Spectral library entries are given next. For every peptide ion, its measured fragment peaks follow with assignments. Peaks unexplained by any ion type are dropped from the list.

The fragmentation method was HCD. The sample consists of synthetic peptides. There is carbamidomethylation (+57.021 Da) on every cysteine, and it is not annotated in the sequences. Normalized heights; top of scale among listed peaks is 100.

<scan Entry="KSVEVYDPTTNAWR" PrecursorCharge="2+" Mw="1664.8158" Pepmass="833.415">
<masses>101.107 136.075 159.092 159.112 175.119 187.106 198.123 199.107 201.123 216.133 229.118 287.206 297.192 315.201 316.152 328.186 361.197 415.215 416.247 426.233 432.237 444.248 515.319 525.303 543.312 647.322 706.369 748.373 821.402 824.402 827.422 828.404 845.425 960.451 1123.515 1222.584 1333.618 1351.622 1537.725 1538.728</masses>
<heights>2.1 1.2 1.5 2.1 6.7 2.9 3.0 2.4 2.0 4.9 5.4 1.6 3.5 4.5 7.3 2.9 1.9 3.3 1.5 4.6 2.5 6.3 7.4 2.7 10.1 1.5 3.7 2.0 11.6 4.8 2.0 4.3 100.0 17.7 31.5 17.0 1.8 13.5 6.7 7.9</heights>
<annotation>"a1" "immonium Y" "immonium W" "int. SV-28" "y1" "int. SV" "b2-18" "b2-17" "int. VE-28" "b2" "int. VE" "a3" "b3-18" "b3" "int. SVE" "int. VEV" "y2" "int. SVEV" "a4" "b4-18" "y3" "b4" "a5" "b5-18" "b5" "y5" "b6" "y6" "b7" "p-18^2" "y7-18" "y7-17" "y7" "y8" "y9" "y10" "y11-18" "y11" "y13" "y13 M+1"</annotation>
</scan>
Match confidence: 0.99

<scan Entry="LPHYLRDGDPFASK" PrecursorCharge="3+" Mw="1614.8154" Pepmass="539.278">
<masses>110.071 120.081 129.102 130.085 136.075 147.112 183.149 211.144 216.133 234.144 305.182 348.203 469.233 501.584 525.260 525.754 531.289 533.275 533.597 534.271 549.303 553.286 582.794 634.817 656.328 691.846 694.346 703.346 735.360 735.860 751.871 878.444 1067.523</masses>
<heights>3.3 2.6 6.7 1.9 1.3 4.5 5.8 6.2 2.0 6.0 2.8 3.6 100.0 72.9 2.2 1.2 2.0 9.4 19.0 7.6 25.2 4.2 1.8 18.9 2.0 2.5 1.9 35.3 1.5 1.6 16.2 4.5 1.0</heights>
<annotation>"immonium H" "immonium F" "y1-18" "y1-17" "immonium Y" "y1" "a2" "b2" "y2-18" "y2" "y3" "b3" "y12^3" "y13^3" "b9-18^2" "b9-17^2" "y5-18" "p-18^3" "p-17^3" "b9^2" "y5" "y10^2" "b10^2" "y11^2" "b11^2" "b12^2" "y12-18^2" "y12^2" "b13^2" "b13^2 M+1" "y13^2" "b7-17" "b9"</annotation>
</scan>
Match confidence: 0.99

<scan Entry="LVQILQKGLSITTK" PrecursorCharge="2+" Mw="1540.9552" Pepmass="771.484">
<masses>101.070 129.102 130.086 147.113 173.129 185.165 200.140 201.122 213.159 214.155 227.173 228.134 240.135 242.149 248.160 258.146 341.218 349.208 355.233 426.305 454.304 462.283 544.847 549.327 567.383 601.391 656.403 656.897 662.408 665.401 701.415 714.943 719.430 829.511 847.521 958.560 975.583 1070.656 1088.664 1201.744 1312.776 1329.811</masses>
<heights>18.5 62.7 12.3 28.8 6.0 37.1 6.4 5.4 26.5 16.3 6.9 17.3 8.8 28.2 22.5 7.5 100.0 26.5 7.5 10.4 22.1 6.9 6.3 15.3 8.0 10.5 19.0 41.9 6.8 28.1 5.9 15.3 51.1 7.0 41.4 18.1 32.1 6.3 52.3 23.3 12.9 11.5</heights>
<annotation>"immonium Q" "y1-18" "y1-17" "y1" "int. LS-28" "a2" "int. VQ-28" "int. LS" "b2" "int. QI-28" "int. IL" "int. VQ" "int. GLS-18" "int. QI" "y2" "int. GLS" "b3" "y3" "int. QIL" "a4" "b4" "y4" "y10^2" "y5" "b5" "y11^2" "y12-18^2" "y12-17^2" "y6" "y12^2" "y7-18" "y13^2" "y7" "y8-18" "y8" "y9-17" "y9" "y10-18" "y10" "y11" "y12-17" "y12"</annotation>
</scan>
Match confidence: 0.99

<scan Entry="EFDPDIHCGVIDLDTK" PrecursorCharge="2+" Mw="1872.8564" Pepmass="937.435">
<masses>110.071 129.102 130.086 147.113 213.087 229.119 230.150 248.160 249.123 251.149 259.109 277.118 326.171 328.114 363.186 374.136 392.146 441.198 445.194 463.231 476.272 579.286 586.213 591.298 604.224 623.263 635.826 689.316 693.335 704.381 717.309 732.861 741.866 790.863 799.381 799.882 803.455 826.373 836.362 854.367 860.474 864.381 872.906 928.431 928.931 996.392 1003.476 1014.404 1020.501 1071.417 1152.485 1157.563 1170.484 1265.555 1270.637 1380.600 1385.685 1386.682 1398.604 1482.729 1511.666 1608.688 1626.714 1627.712</masses>
<heights>1.3 5.1 2.3 6.8 7.7 1.1 3.5 40.9 4.1 1.2 4.3 1.8 3.6 3.7 8.1 5.6 3.4 1.3 1.4 3.5 16.0 5.8 4.3 10.1 5.1 1.5 11.6 1.9 1.7 8.5 8.2 4.1 100.0 1.9 11.9 13.4 1.2 1.3 2.5 7.4 9.1 1.5 3.7 47.8 63.2 1.2 1.4 2.8 16.4 1.2 2.7 22.0 4.6 1.9 5.1 3.1 1.4 1.8 7.0 4.8 2.4 2.9 7.0 9.7</heights>
<annotation>"immonium H" "y1-18" "y1-17" "y1" "int. DP" "int. DI" "y2-18" "y2" "a2" "int. IH" "b2-18" "b2" "int. PDI" "int. DPD" "y3" "b3-18" "b3" "int. DPDI" "int. DLDT" "int. PDIH" "y4" "y10^2" "b5-18" "y5" "b5" "int. PDIHC" "y11^2" "a6" "y12^2" "y6" "b6" "y13-18^2" "y13^2" "y14-17^2" "y14^2" "y14^2 M+1" "y7" "a7" "b7-18" "b7" "y8" "b15^2" "y15^2" "p-18^2" "p-17^2" "b8-18" "y9-17" "b8" "y9" "b9" "b10-18" "y10" "b10" "b11-18" "y11" "b12-18" "y12" "y12 M+1" "b12" "y13" "b13" "b14-18" "b14" "b14 M+1"</annotation>
</scan>
Match confidence: 0.99